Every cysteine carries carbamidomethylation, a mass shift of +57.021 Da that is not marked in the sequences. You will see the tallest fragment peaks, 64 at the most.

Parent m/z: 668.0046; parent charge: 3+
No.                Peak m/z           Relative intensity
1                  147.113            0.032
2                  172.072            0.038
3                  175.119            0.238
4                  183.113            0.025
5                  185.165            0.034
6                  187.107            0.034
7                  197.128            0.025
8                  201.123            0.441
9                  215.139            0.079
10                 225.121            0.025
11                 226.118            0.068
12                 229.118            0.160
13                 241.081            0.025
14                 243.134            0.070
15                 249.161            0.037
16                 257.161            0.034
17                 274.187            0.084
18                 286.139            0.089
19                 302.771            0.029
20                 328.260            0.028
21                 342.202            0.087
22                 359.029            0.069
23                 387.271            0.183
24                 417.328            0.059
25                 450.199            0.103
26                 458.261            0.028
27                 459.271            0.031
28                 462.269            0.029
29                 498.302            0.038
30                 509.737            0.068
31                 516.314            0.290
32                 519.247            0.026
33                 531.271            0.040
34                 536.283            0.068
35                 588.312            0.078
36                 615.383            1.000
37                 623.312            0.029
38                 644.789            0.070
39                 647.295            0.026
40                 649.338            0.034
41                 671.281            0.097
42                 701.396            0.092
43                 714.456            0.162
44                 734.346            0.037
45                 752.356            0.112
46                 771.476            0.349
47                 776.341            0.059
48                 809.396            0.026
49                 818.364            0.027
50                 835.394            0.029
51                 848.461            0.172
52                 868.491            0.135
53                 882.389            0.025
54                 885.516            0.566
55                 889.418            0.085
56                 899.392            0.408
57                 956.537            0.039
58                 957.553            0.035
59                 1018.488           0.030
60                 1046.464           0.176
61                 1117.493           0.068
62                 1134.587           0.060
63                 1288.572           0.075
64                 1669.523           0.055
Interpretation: DLGIHSEM(+15.99)FANGVVELVR [0.99]
PTMs: oxidation on M8; Precursor error: -3.5 ppm; Explained intensity: 76%; Cleavages seen: 15 of 17; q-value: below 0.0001; Protein match: GM14349p (anon-WO0153538.36, Q9VAC1); Location: 272-289; Protein's organism: Drosophila melanogaster
Identified fragments: y1 (175.119) | y2 (274.187) | y3 (387.271) | y4 (516.314) | y5 (615.383) | y6 (714.456) | y7 (771.476) | y8 (885.516) | b2 (229.118) | b3 (286.139) | b5 (536.283) | b6 (623.312) | b7 (752.356) | b8 (899.392) | b8++ (450.199) | b9 (1046.464) | b10 (1117.493) | b12 (1288.572) | b12++ (644.789) | y2-NH3 (257.161) | y4-H2O (498.302) | y8-NH3 (868.491) | b7-H2O (734.346) | b8-CH4SO (835.394) | a2 (201.123) | int(NG) (172.072) | int(EL-CO) (215.139) | int(EL-H2O) (225.121) | int(EL) (243.134) | int(VEL) (342.202)

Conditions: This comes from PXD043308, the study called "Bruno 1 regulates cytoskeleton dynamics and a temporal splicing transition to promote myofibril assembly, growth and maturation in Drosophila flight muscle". The origin of the sample is Drosophila melanogaster. Conditions of this sample: material: flight muscle. The digesting enzyme was trypsin. Recorded with HCD fragmentation (instrument: Q Exactive HF).